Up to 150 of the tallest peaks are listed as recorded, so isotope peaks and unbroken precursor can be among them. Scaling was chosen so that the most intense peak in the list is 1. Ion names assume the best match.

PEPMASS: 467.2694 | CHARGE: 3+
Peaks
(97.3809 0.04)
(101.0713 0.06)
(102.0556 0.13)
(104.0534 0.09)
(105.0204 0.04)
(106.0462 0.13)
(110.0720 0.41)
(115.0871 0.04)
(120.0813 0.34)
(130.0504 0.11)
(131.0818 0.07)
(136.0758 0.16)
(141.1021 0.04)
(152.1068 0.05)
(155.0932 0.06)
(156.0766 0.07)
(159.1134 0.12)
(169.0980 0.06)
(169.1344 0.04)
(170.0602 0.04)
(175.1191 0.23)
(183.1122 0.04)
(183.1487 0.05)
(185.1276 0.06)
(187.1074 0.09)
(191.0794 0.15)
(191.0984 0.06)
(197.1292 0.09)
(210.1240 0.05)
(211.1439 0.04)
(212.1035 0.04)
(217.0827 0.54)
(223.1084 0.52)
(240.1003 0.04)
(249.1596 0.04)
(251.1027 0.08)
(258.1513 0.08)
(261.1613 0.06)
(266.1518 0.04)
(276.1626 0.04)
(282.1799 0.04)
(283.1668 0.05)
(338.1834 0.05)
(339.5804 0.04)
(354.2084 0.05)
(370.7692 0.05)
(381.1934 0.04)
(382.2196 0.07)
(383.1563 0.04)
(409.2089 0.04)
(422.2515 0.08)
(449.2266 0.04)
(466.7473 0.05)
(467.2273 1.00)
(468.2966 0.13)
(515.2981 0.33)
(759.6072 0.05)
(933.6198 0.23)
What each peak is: 175.1191 = y1 +R, 276.1626 = y2 +T, 515.2981 = y5 +PAA, 258.1513 = y5^2, 261.1613 = b2 +LF, 102.0556 = Imm-E, 120.0813 = Imm-F
First choice: LFTLPAELPAATR
ID confidence: 0.90
Calculated mass: 1398.7871 Da; Backbone bonds with an ion: 4 of 12; Protein match: 2-dehydro-3-deoxygluconokinase (kdgK4, A0ABY3ZB61); Position in protein: 112-124; Precursor neutral mass: 1398.786 Da

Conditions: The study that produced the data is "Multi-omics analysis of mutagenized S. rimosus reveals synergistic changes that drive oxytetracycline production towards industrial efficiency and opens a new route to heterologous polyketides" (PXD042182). Source species: Streptomyces rimosus subsp. rimosus. Conditions of this sample: material: cells. Digestion: trypsin. Run on Q Exactive HF. The software merged each recognised isotope cluster into one peak at charge 1.